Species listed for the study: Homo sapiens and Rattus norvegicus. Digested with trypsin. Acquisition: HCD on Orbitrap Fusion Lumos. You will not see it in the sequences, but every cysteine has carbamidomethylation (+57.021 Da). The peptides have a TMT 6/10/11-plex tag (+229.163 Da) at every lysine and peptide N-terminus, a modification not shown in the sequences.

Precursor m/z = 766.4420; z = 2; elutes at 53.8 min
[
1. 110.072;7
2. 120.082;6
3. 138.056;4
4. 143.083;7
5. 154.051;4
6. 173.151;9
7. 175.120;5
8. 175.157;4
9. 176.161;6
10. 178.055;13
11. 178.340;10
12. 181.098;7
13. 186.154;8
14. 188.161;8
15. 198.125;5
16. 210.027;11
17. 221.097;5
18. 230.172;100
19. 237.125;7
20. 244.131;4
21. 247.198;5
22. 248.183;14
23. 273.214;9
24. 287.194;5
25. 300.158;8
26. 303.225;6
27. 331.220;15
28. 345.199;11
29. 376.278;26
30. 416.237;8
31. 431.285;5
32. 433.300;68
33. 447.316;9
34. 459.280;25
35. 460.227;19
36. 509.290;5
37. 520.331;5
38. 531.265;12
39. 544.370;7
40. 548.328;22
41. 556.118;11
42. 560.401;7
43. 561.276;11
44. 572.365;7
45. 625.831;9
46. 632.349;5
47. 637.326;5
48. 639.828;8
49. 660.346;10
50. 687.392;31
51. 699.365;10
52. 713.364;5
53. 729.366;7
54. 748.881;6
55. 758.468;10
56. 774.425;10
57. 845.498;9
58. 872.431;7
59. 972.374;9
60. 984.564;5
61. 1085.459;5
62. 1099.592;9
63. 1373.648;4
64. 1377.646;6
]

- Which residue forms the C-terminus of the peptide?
  Lysine, i.e. K.

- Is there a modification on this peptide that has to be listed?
  Yes. To report: deamidation on N8.

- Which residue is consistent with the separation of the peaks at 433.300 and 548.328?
  Measured gap 115.028 versus residue mass 115.027: a match to asparagine (N) with deamidation.

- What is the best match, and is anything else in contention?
  TQIDSPLN[Deamidated]GK, probability 99%

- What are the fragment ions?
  {"376.278": "y1", "433.300": "y2", "548.328": "y3", "758.468": "y5", "845.498": "y6", "331.220": "b1", "459.280": "b2", "572.365": "b3", "687.392": "b4", "774.425": "b5", "984.564": "b7", "1099.592": "b8", "303.225": "a1", "431.285": "a2", "544.370": "a3", "230.172": "intact tag"}

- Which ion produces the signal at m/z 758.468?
  The peak at m/z 758.468 is assigned to y5, which represents the last 5 residues (PLNGK), charge 1+.

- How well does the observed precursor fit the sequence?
  With a calculated m/z of 766.4402, the error comes to +2.3 ppm.

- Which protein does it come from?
  Vascular cell adhesion protein 1 (VCAM1, P19320, Homo sapiens), residues 61 to 70; the same sequence is also encoded elsewhere (other genes: 1).

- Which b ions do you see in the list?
  b1, b2, b3, b4, b5, b7 and b8.